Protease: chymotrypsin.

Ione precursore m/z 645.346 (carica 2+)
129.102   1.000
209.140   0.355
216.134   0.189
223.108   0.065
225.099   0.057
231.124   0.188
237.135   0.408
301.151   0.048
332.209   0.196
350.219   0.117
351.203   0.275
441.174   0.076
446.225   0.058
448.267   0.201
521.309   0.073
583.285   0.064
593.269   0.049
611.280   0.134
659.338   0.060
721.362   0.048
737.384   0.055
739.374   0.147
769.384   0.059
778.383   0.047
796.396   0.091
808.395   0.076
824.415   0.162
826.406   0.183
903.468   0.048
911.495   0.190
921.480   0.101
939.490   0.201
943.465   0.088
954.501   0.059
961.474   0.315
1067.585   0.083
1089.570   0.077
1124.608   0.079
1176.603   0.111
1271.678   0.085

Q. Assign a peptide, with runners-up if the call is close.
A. ISKHSTDGLKGF
Est. probability: 99%
Other possibilities: n/a

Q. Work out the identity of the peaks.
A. 223.108 (y2), 351.203 (y3), 441.174 (HSTD internal), 448.267 (b4-H2O), 521.309 (y5), 737.384 (y7), 769.384 (b7), 808.395 (b8-H2O), 824.415 (y8), 826.406 (b8), 911.495 (a9), 921.480 (b9-H2O), 939.490 (b9), 943.465 (y9-H2O), 961.474 (y9), 1067.585 (b10), 1089.570 (y10), 1124.608 (b11), 1176.603 (y11)

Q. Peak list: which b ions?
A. b7, b8, b9, b10 and b11.

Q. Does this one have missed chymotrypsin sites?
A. missed=1; after L9.